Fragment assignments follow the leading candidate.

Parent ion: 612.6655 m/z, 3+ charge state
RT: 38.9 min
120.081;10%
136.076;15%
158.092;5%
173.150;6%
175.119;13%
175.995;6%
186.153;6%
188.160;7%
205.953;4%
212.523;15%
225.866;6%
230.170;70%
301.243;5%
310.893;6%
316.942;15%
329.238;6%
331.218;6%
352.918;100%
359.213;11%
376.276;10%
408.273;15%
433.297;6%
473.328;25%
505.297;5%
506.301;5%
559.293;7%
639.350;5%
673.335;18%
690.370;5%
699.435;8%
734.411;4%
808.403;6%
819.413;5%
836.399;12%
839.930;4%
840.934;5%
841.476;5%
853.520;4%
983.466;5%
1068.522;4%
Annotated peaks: 120.081: imm(F) | 136.076: imm(Y) | 230.170: tag ion | 331.218: a1 | 359.213: b1 | 376.276: y1 | 473.328: y2 | 559.293: b3 | 639.350: y8 2+ | 673.335: b4 | 699.435: y4-NH3 | 808.403: a5 | 836.399: b5 | 853.520: y5 | 983.466: b6
Peptide matches:
1. [+229.1629]-EAENYFHSRPK[+229.1629] | very high, 99%
Modified residues: a TMT 6/10/11-plex tag on the N-terminus and a TMT 6/10/11-plex tag on K11
Formula: C77[13C]8H128N20[15N]2O23
Monoisotopic mass: 1834.9732 Da
Explained intensity: 45%
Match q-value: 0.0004
From protein: Pyridoxine-5'-phosphate oxidase (Pnpo, Q91XF0)
Taxon: Mus musculus

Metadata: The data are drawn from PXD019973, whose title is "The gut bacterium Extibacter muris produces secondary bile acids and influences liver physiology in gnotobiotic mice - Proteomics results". The specimen is from Mus musculus. Recorded for this sample: material: liver. Proteolysis was carried out with trypsin. The instrument was Q Exactive HF.